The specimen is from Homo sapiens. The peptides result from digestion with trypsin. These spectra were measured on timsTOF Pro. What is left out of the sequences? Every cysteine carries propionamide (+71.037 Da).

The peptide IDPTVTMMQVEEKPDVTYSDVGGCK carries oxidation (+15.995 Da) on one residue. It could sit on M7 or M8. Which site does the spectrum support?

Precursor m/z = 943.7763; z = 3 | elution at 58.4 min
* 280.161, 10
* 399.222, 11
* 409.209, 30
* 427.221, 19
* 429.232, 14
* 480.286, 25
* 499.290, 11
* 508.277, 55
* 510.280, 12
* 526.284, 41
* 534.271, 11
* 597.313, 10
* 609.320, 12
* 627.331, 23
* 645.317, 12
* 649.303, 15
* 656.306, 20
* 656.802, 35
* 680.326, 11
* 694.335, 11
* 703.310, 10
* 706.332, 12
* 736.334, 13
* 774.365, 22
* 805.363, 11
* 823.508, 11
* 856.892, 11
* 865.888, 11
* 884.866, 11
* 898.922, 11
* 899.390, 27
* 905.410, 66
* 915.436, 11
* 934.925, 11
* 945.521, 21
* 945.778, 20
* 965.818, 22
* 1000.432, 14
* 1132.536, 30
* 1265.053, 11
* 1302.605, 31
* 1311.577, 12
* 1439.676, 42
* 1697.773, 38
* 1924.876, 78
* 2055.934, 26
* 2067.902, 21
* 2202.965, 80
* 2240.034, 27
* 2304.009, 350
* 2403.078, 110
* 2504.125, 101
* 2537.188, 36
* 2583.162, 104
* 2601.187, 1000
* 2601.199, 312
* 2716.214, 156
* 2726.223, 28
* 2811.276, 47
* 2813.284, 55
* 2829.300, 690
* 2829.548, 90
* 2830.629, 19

The residue carrying it is M7: IDPTVTM[+15.9949]MQVEEKPDVTYSDVGGCK. When tested against b7 at 774.365 and y18 at 2055.934, the placement at M7 holds and the placement at M8 does not.

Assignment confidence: probable
Could also be: IDPTVTMM[+15.9949]QVEEKPDVTYSDVGGCK - unlikely
Ion assignments for the first candidate: {"a4": 399.222, "b4-H2O": 409.209, "b4": 427.221, "b5-H2O": 508.277, "b5": 526.284, "y5": 534.271, "b6-H2O": 609.320, "b6": 627.331, "y6": 649.303, "y12++": 656.306, "y7": 736.334, "b7": 774.365, "b15-H2O++": 856.892, "b15++": 865.888, "y16++": 898.922, "y8": 899.390, "b8": 905.410, "b16++": 915.436, "y9": 1000.432, "b10": 1132.536, "y12": 1311.577, "y13": 1439.676, "y15": 1697.773, "y17": 1924.876, "y18": 2055.934, "y19": 2202.965, "y20": 2304.009, "y21": 2403.078, "y22": 2504.125, "y23-CH4SO": 2537.188, "y23-H2O": 2583.162, "y23": 2601.187, "y24": 2716.214, "prec": 2829.300}